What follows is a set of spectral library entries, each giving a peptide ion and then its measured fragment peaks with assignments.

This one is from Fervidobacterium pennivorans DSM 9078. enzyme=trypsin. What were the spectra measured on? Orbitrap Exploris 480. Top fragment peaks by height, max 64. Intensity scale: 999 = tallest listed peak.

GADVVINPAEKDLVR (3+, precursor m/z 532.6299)
120.080	86	?
129.066	566	b2
129.102	146	?
133.043	62	?
136.076	126	?
141.102	49	PA-CO internal
169.097	86	PA internal
171.149	91	VV-CO internal
172.108	87	?
173.130	48	?
175.119	254	y1
183.113	70	?
185.165	439	VI-CO internal
187.072	59	AD internal
187.107	415	DV-CO internal
199.144	97	VV internal
200.141	43	IN-CO internal
211.109	41	?
212.104	42	NP internal
213.159	221	VI internal
215.102	259	DV internal
226.557	235	?
228.134	164	IN internal
244.093	776	b3
255.145	295	?
272.172	146	?
297.158	40	?
298.142	64	PAE internal
314.171	171	DVV internal
315.167	235	a4
327.204	91	VIN internal
343.160	162	b4
346.120	50	?
387.271	143	y3
396.227	38	?
415.744	45	y7²⁺
464.267	808	y8²⁺
471.778	195	?
502.296	88	y4
512.287	47	y9-H2O²⁺
512.777	137	y9-NH3²⁺
521.288	425	y9²⁺
549.822	148	?
577.830	189	y10²⁺
605.344	42	?
613.852	76	?
627.365	209	y11²⁺
630.391	110	y5
676.899	41	y12²⁺
677.402	47	y12²⁺ 13C
685.360	53	?
693.866	277	?
734.424	39	?
759.434	182	y6
760.447	63	?
829.436	46	?
830.466	184	y7
925.528	50	?
927.524	999	y8
942.567	44	?
1024.534	87	y9-NH3
1041.567	352	y9
1043.584	63	?
1154.654	110	y10
Confidence: 0.99

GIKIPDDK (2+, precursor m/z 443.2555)
120.081	30	?
129.102	999	y1-H2O
130.086	91	y1-NH3
136.076	36	?
142.032	95	?
143.118	382	a2
147.113	179	y1
157.097	93	?
159.113	26	?
160.043	136	?
171.113	55	b2
171.149	17	?
175.119	30	?
178.053	374	?
192.014	30	?
197.129	19	?
197.164	27	?
199.108	56	?
199.180	19	?
200.139	21	?
213.159	28	?
226.119	18	?
226.537	46	?
226.568	37	?
227.103	45	?
232.130	25	?
242.186	25	?
244.093	29	?
244.128	26	y2-H2O
251.052	38	?
260.196	34	?
262.140	219	y2
283.024	26	?
299.207	30	b3
328.116	45	PDD internal
342.128	61	?
346.124	17	?
358.203	37	y6²⁺
359.157	23	y3-H2O
365.192	415	?
371.229	23	?
373.134	19	?
377.166	23	y3
388.257	20	?
394.280	32	b4-H2O
412.290	96	b4
428.251	27	?
456.208	27	y4-H2O
470.187	85	?
474.219	297	y4
480.214	23	?
503.284	74	?
555.279	34	?
569.292	21	y5-H2O
583.271	30	?
587.301	107	y5
588.313	24	?
614.311	18	?
632.325	164	?
650.316	33	?
658.399	22	?
714.313	25	?
715.404	71	y6
729.377	189	?
Confidence: 0.99

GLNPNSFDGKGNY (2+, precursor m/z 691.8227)
120.081	142	Imm-F
129.103	578	?
130.087	70	?
136.076	421	Imm-Y
143.118	939	a2
147.113	234	?
171.113	543	b2
174.059	68	?
175.119	71	?
182.082	131	y1
184.109	120	NP-CO internal
186.124	133	GK internal
195.076	62	?
207.113	123	?
212.104	354	NP internal
215.142	63	?
226.560	199	?
240.135	111	?
243.135	147	?
245.114	999	?
259.093	162	?
260.198	244	?
276.168	75	?
283.140	67	?
285.158	217	b3
299.135	134	PNS internal
303.102	196	?
361.245	71	?
401.183	72	?
413.203	102	?
414.207	189	?
431.209	62	?
432.145	236	?
432.218	103	?
448.281	141	?
449.281	254	?
481.242	62	y4
517.317	72	?
521.234	71	y5-NH3
538.265	302	y5
540.742	74	y10-H2O²⁺
541.235	176	y10-NH3²⁺
549.748	348	y10²⁺
561.232	155	PNSFD internal
589.741	61	?
636.265	66	y6-NH3
653.289	238	y6
673.408	103	?
706.315	65	?
746.346	174	?
800.358	186	y7
870.366	74	y8-NH3
887.393	309	y8
917.412	142	?
919.361	118	?
984.406	93	y9-NH3
1001.433	176	y9
1066.397	91	?
1067.468	88	?
1068.488	150	?
1080.478	82	y10-H2O
1081.461	148	y10-NH3
1098.485	569	y10
1137.426	74	?
Confidence: 0.99

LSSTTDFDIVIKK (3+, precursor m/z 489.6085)
120.081	999	Imm-F
129.102	867	y1-H2O
130.050	180	?
130.086	110	y1-NH3
133.061	71	?
136.076	216	?
143.082	51	?
143.118	78	?
147.076	215	?
147.113	141	y1
155.118	58	?
159.092	73	?
161.092	62	?
171.113	53	?
173.128	789	a2
175.118	89	?
185.165	104	?
187.144	90	?
189.087	77	?
199.180	222	?
201.123	335	b2
205.097	76	?
215.139	91	?
217.082	84	?
226.118	48	?
226.542	438	?
226.574	134	?
227.175	79	?
233.164	115	?
234.106	136	?
242.186	65	?
263.104	63	?
274.188	65	?
275.208	109	y2
299.105	285	?
302.149	164	?
319.139	100	?
376.150	54	?
388.291	75	y3
400.986	53	?
404.228	65	?
418.993	136	?
419.244	58	?
459.268	80	?
487.363	83	y4
534.271	71	?
546.298	405	?
600.444	65	y5
623.348	61	?
649.293	128	?
659.383	58	?
715.471	105	y6
716.396	175	?
717.408	79	?
752.391	80	?
753.412	224	?
760.335	68	?
778.338	373	?
813.421	59	?
815.437	52	?
862.539	102	y7
866.497	54	?
977.564	127	y8
1078.616	135	y9
Confidence: 0.99